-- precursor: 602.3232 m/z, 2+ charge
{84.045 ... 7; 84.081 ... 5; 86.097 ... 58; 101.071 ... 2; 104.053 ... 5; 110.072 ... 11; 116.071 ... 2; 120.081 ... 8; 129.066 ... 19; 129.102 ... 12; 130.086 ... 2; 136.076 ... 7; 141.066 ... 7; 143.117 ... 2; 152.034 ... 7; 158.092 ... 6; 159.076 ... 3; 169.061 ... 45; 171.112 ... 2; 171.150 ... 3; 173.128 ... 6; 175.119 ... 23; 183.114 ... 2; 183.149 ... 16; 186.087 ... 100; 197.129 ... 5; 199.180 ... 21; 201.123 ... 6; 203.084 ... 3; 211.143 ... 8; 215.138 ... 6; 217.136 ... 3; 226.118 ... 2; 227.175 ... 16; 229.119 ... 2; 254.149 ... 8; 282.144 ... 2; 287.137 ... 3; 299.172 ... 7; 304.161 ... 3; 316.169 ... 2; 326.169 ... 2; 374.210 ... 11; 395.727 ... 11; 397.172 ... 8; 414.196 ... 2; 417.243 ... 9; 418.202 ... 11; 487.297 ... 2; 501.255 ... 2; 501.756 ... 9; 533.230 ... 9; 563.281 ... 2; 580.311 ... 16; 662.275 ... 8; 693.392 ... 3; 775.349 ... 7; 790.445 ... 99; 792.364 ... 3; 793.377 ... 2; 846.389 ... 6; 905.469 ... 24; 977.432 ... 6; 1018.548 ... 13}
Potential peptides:
1. GQLDPIYIER: 0.99
Chemical formula: C54H86N14O17 | Error: +1.9 ppm | Cleavages seen: 8 of 9 | Precursor neutral mass: 1202.632 Da | Stretches of unproven order: G1-Q2
Peak annotations: y1 +R at 175.119 | y2 +E at 304.161 | y3 +I at 417.243 | y4 +Y at 580.311 | y5 +I at 693.392 | y6 +P at 790.445 | y6(2+) at 395.727 | y7 +D at 905.469 | y8 +L at 1018.548 | b2 +GQ at 186.087 | b3 +L at 299.172 | b4 +D at 414.196 | y2-NH3 at 287.137 | y4-NH3 at 563.281 | b2-NH3 at 169.061 | b3-NH3 at 282.144 | b4-NH3 at 397.172 | a2 at 158.092 | PI-CO internal at 183.149 | LD-CO internal at 201.123 | PI internal at 211.143 | LD internal at 229.119 | LDP internal at 326.169 | PIY internal at 374.210 | imm. E-H2O at 84.045 | imm. L/I at 86.097 | imm. Q at 101.071 | imm. Y at 136.076

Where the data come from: Protein digestion was performed with trypsin. Instrument for these spectra: Q Exactive.